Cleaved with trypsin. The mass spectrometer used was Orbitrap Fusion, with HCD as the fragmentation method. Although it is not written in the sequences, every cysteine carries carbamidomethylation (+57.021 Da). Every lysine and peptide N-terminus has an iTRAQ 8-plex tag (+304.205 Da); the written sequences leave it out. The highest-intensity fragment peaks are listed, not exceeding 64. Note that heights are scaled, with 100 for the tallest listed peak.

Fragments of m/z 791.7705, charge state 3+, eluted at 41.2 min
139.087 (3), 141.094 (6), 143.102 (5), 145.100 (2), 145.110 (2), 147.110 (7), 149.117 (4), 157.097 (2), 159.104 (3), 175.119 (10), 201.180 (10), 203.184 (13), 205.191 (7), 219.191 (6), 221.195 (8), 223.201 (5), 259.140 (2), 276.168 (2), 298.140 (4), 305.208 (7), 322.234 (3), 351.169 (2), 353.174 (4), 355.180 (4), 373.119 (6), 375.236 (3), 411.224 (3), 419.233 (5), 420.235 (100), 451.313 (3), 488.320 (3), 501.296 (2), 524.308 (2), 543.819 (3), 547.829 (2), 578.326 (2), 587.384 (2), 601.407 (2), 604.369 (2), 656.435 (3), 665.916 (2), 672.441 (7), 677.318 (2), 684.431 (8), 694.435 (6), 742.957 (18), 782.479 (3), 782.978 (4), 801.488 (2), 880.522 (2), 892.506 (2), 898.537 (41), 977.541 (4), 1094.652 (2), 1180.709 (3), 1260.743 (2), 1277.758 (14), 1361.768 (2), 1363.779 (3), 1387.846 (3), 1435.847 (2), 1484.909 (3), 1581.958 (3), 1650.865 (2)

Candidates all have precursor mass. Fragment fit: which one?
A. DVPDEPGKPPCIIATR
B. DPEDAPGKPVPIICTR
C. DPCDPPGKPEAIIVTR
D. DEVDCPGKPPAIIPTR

The answer is C, DPCDPPGKPEAIIVTR.

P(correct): 99%
Fragment assignments: 175.119 y1, 259.140 y2-NH3, 276.168 y2, 298.140 internal-PEA, 373.119 internal-PCD, 375.236 y3, 411.224 internal-PEAI, 420.235 b1, 488.320 y4, 524.308 internal-PEAII, 587.384 internal-PGK, 601.407 y5, 665.916 y9 2+, 672.441 y6, 677.318 b3, 684.431 internal-PPGK, 694.435 y10 2+, 742.957 y11 2+, 782.479 y12-H2O 2+, 782.978 y12-NH3 2+, 801.488 y7, 880.522 y8-H2O, 898.537 y8, 977.541 y15 2+, 1387.846 y10, 1484.909 y11, 1581.958 y12